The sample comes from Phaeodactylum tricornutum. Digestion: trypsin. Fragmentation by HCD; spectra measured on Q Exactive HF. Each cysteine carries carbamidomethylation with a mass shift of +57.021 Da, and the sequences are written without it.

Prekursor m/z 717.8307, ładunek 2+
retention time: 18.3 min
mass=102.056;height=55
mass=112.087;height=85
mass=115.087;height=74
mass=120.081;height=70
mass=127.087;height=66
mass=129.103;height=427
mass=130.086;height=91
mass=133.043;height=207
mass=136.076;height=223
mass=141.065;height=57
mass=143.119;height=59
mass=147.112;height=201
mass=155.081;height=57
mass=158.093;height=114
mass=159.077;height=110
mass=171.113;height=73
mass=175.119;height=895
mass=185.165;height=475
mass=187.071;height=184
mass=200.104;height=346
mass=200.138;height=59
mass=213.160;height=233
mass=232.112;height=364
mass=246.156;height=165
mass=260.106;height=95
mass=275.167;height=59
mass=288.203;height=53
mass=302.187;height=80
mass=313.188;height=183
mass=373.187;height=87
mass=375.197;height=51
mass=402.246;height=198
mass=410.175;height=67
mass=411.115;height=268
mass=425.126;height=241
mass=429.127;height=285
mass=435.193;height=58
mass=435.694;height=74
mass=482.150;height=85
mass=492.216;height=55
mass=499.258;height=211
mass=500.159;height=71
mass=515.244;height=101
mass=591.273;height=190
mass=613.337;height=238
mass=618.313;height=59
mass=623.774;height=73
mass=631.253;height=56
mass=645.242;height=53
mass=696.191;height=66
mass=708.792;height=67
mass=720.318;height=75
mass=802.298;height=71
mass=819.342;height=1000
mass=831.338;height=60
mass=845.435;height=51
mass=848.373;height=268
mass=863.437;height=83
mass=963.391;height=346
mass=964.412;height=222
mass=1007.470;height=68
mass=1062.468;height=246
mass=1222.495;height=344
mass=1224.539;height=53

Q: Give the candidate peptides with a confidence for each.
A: IVCVDQESEEAR (0.99)

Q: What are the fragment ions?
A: 102.06 (Imm-E), 112.09 (Imm-R-NH3), 133.04 (Imm-C(cam)), 158.09 (y1-NH3), 175.12 (y1), 185.17 (a2), 213.16 (b2), 246.16 (y2), 373.19 (b3), 375.20 (y3), 591.27 (y5), 720.32 (y6), 831.34 (y7-NH3), 848.37 (y7), 963.39 (y8), 1062.47 (y9), 1222.50 (y10)

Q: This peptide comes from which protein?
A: Uncharacterized protein (PHATRDRAFT_48121, B7G621), residues 1288 to 1299.

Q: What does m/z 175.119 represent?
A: Peak at m/z 175.119, assigned y1: the last residue (R), charge 1+.

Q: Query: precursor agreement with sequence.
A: Computed m/z 717.8301, giving +0.8 ppm error.

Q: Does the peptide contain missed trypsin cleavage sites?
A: No, none.